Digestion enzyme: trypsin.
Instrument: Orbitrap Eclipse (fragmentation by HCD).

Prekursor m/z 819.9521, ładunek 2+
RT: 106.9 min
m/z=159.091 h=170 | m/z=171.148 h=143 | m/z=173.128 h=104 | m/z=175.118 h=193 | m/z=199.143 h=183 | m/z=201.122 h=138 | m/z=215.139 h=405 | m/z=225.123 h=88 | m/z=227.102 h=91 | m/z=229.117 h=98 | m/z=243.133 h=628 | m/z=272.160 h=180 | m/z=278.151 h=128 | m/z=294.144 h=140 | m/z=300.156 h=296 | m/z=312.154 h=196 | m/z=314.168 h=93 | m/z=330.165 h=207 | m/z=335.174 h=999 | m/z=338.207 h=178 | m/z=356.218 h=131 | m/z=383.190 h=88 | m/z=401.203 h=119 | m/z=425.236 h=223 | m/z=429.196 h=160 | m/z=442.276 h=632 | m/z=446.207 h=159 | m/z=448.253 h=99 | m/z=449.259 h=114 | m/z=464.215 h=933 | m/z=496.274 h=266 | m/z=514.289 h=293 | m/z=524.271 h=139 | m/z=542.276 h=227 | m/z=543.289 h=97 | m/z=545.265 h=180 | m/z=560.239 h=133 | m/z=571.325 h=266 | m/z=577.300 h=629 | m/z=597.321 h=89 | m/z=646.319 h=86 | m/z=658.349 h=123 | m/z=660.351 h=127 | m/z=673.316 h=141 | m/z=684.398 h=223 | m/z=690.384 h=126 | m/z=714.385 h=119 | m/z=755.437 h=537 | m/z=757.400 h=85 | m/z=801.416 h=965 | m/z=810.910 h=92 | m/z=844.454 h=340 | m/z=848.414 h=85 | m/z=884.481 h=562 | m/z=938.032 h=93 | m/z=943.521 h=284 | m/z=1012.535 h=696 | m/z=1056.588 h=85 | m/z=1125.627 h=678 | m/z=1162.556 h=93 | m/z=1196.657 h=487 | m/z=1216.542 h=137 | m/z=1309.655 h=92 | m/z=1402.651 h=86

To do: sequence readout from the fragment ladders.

Charge 2+ and m/z 819.9521 put the neutral mass of the precursor at 1637.890 Da.

y series from the C-terminal end, starting value H2O + H+ (19.018):
y1 175.118: +156.100 = R
y 442.276: +267.158 = a stretch of undetermined residues
y 571.325: +129.049 = E
y 684.398: +113.073 = L/I
y 1012.535: +328.137 = a stretch of undetermined residues
y 1125.627: +113.092 = L/I
y 1196.657: +71.030 = A
Mass difference, last y ion to MH+: 442.24 = a stretch of undetermined residues

b-ion series, N-terminus onward, starting at 1.007 (a proton):
b2 243.133: +242.126 = a gap that fits E + L/I, or K + N (order open)
b3 330.165: +87.032 = S
b5 514.289: +184.124 = a gap that fits A + L/I (order open)
b7 755.437: +241.148 = a gap that fits L/I + Q (order open)
b8 884.481: +129.044 = E

The complement of y 1196.657 lies 113.08 from b 330.165: L/I
The complement of y 1012.535 lies 128.07 from b 755.437: Q
The complement of y 684.398 lies 71.03 from b 884.481: A

Partial sequence: [242.126]SLALQEALE[267.158]R. Any L could be I.

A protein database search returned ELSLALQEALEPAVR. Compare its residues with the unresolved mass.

242.126 Da is EL, whose residues add up to 242.127.
267.158 Da is PAV, whose residues add up to 267.158.
Calculated mass 1637.899 Da; observed 1637.890 Da.

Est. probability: 99%
Marked peaks:
LS-CO internal 173.128
y1 175.118
LS internal 201.122
a2 215.139
b2-H2O 225.123
EP internal 227.102
b2 243.133
SLA internal 272.160
b3-H2O 312.154
EAL internal 314.168
b3 330.165
b4-H2O 425.236
y4 442.276
b5-H2O 496.274
b5 514.289
y5 571.325
y6 684.398
y13-NH3++ 690.384
b7 755.437
b8 884.481
y9 1012.535
y10 1125.627
y11 1196.657
Probably co-isolated: MGLKDTPTQEDWLVSVLPEGSR [z=3] - y5 545.265, b6 646.319, y6 658.349, y8 844.454, y9 943.521, b11 1216.542